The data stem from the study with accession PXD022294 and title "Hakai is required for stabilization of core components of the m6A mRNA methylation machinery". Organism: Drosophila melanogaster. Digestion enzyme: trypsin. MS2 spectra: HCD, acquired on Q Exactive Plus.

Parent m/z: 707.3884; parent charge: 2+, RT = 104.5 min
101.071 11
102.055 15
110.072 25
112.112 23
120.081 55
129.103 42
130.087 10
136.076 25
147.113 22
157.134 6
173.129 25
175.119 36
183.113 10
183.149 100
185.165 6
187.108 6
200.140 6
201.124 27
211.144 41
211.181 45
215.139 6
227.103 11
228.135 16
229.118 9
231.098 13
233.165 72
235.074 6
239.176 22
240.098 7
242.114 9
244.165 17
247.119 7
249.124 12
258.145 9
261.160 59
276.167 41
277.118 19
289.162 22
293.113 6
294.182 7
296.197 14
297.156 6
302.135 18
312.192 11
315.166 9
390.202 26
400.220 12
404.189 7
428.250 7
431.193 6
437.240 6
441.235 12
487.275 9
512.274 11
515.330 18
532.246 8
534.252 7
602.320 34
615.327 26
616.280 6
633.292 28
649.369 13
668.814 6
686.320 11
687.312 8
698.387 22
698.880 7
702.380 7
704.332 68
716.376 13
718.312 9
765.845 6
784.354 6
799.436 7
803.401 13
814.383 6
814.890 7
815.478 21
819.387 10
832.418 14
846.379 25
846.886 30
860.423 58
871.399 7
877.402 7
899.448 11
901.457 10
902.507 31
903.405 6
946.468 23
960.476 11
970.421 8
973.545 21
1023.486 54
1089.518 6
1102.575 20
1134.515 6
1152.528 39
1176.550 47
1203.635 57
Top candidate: [Delta:H(2)C(2)]-AITEASGKDILNR 55%
Neutral mass: 1412.762 Da
Assignments:
ion	m/z
Imm-E	102.055
y1	175.119
a2	183.149
b2	211.144
y2	289.162
b3-H2O	294.182
int TEA	302.135
b3	312.192
b4	441.235
y9^2+	487.275
b5	512.274
y4	515.330
y11^2+	602.320
precursor-H2O^2+	698.387
precursor-NH3^2+	698.880
y7	815.478
b9	899.448
y8	902.507
y9	973.545
y11	1203.635